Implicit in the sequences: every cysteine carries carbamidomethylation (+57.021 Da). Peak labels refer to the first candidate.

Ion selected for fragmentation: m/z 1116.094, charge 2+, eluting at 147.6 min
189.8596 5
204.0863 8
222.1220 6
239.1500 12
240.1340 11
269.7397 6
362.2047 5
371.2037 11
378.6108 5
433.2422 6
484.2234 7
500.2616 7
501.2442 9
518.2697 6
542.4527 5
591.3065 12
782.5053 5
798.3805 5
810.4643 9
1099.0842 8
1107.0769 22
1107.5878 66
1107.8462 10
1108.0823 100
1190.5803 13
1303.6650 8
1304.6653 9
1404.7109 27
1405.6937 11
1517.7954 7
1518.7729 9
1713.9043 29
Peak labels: 362.2047 (y3) | 433.2422 (y4) | 591.3065 (y6) | 1190.5803 (y12) | 1303.6650 (y13) | 1404.7109 (y14) | 1517.7954 (y15) | 1713.9043 (y17) | 371.2037 (b3) | 518.2697 (b4) | 239.1500 (b2-H2O) | 240.1340 (b2-NH3) | 500.2616 (b4-H2O) | 501.2442 (b4-NH3) | 1107.5878 (parent-NH3++) | 1108.0823 (parent-NH3++ isotope) | 1304.6653 (y13 isotope)
Matches:
#1 QKNFPVITITNQGAQGTASQK (prob. 90%)
Modifications: none
Formula: C96H159N29O32
Share of listed intensity explained: 73%
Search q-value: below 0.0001
Source protein: Aminopeptidase (TRIADDRAFT_36517, B3S7T8)
Protein positions: 458-478
Observed mass: 2230.173 Da

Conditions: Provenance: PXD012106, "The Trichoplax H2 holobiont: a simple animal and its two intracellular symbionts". Sample source (organism): Trichoplax sp. H2. Conditions of this sample: material: whole animals. Cleaved with trypsin. Mass spectrometer: Q Exactive. Fragmentation method: HCD.